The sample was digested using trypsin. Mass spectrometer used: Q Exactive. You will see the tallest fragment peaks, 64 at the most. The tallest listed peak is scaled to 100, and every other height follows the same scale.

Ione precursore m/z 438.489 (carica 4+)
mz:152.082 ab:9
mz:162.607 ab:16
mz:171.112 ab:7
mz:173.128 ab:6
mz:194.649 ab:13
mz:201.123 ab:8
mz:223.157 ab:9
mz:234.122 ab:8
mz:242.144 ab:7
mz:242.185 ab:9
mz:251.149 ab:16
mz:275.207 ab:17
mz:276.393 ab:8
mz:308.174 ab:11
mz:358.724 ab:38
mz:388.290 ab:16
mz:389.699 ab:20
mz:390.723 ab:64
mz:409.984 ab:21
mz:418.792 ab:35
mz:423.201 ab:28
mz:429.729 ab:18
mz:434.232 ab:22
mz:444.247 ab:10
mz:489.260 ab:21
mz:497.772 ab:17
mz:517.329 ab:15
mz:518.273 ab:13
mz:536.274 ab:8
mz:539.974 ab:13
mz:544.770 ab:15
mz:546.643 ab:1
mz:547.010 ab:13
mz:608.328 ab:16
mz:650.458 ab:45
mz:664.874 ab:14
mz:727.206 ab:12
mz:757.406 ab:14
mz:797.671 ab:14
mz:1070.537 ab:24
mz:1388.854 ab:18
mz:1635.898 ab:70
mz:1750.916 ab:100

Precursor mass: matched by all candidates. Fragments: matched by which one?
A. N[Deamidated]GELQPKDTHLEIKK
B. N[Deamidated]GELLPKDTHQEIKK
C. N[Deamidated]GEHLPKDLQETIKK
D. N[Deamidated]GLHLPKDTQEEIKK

N[Deamidated]GLHLPKDTQEEIKK, labeled D.

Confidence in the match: highly likely
Peak identities: 275.207 (y2); 388.290 (y3); 194.649 (y3++); 517.329 (y4); 608.328 (y10++); 664.874 (y11++); 1635.898 (y14); 423.201 (b4); 536.274 (b5); 489.260 (b9++); 757.406 (y6-NH3); 518.273 (b5-H2O); 429.729 (b8-H2O++); 544.770 (b10-NH3++); 434.232 (precursor-NH3++++)